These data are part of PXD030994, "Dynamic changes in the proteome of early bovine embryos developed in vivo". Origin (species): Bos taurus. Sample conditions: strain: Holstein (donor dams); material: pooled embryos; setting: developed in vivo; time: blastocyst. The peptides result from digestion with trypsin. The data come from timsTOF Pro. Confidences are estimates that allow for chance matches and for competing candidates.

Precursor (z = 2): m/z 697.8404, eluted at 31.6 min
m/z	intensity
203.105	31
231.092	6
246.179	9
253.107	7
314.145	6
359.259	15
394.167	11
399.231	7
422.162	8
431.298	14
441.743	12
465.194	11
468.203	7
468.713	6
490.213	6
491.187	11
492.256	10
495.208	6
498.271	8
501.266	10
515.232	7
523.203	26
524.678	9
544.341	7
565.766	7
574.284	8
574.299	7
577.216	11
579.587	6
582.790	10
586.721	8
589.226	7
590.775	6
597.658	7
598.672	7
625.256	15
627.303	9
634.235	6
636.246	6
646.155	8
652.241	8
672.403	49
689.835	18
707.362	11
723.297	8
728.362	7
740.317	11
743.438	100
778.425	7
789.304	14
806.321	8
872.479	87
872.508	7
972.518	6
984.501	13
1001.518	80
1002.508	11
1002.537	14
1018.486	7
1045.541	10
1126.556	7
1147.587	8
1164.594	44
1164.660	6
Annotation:
m/z 246.179: y2
m/z 359.259: y3
m/z 544.341: y5
m/z 672.403: y6
m/z 743.438: y7
m/z 872.479: y8
m/z 1001.518: y9
m/z 501.266: y9^2+
m/z 1164.594: y10
m/z 582.790: y10^2+
m/z 394.167: b3
m/z 523.203: b4
m/z 652.241: b5
m/z 984.501: y9-NH3
m/z 492.256: y9-H2O^2+
m/z 574.284: y10-NH3^2+
m/z 634.235: b5-H2O
m/z 203.105: a2
m/z 495.208: a4
m/z 314.145: AQN internal
Best hit: TEYEEAQNAIVK
P(correct): 0.99
PTMs: none | Molecular formula: C60H95N15O23 | Theoretical neutral mass: 1393.6725 Da | Error: -4.5 ppm | Share of listed intensity explained: 58% | Bonds covered: 8 of 11 | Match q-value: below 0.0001 | Source protein: DNA mismatch repair protein Msh2 (MSH2, Q3MHE4) | Position in protein: 568-579 | Precursor neutral mass: 1393.666 Da | Order not fixed by the main ion series: T1-E2, N8-A9, V11-K12